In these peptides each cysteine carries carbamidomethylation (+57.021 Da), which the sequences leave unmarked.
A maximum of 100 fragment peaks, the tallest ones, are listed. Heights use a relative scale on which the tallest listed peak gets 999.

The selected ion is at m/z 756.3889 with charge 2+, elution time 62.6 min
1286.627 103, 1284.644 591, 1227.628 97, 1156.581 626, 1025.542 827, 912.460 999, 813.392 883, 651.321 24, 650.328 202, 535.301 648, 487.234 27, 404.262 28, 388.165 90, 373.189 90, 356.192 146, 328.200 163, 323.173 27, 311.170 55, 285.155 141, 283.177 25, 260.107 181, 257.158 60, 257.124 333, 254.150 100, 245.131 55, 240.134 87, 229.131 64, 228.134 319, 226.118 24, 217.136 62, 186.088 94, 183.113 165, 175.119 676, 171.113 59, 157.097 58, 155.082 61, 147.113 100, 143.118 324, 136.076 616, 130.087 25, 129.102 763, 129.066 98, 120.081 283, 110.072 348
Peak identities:
175.119 → y1 +R
404.262 → y3 +TK
535.301 → y4 +M
650.328 → y5 +D
813.392 → y6 +Y
912.460 → y7 +V
1025.542 → y8 +L
1156.581 → y9 +M
1227.628 → y10 +A
1284.644 → y11 +G
129.066 → b2 +GA
228.134 → b3 +V
285.155 → b4 +G
356.192 → b5 +A
487.234 → b6 +M
257.158 → a4
328.200 → a5
129.102 → int VG-CO
143.118 → int AV-CO
157.097 → int VG
171.113 → int AV
217.136 → int ML-CO
245.131 → int ML
260.107 → int GAM
373.189 → int GAML
136.076 → immonium Y
Possible peptides:
1. GAVGAMLVYDMTKR - 99%
Chemical formula: C65H110N18O19S2
Precursor error: -0.2 ppm
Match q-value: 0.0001
Order taken from the database: G1-A2, T12-K13

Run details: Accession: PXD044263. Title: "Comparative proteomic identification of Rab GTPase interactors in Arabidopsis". Species sampled: Arabidopsis thaliana. The study sought candidate interactors of post-Golgi Rab GTPases in Arabidopsis roots. GFP-tagged RAB-A5c, RAB-A2a and RAB-G3f were pulled down with anti-GFP beads from crosslinked microsomes, with untagged wild-type Col-0 plants as control, about three replicates per line. Interactor lists were ranked by comparing the proteomes. Recorded for this sample: strain: Col-0; material: roots; treatment: naphthyl acetic acid; dose: 5 µM; time: 3 days after treatment (17 days growth); medium: 0.3x Murashige and Skoog, 1% sucrose, liquid; extract: anti-GFP co-immunoprecipitation of crosslinked microsomes. The protease here was trypsin. The mass spectrometer was Q Exactive.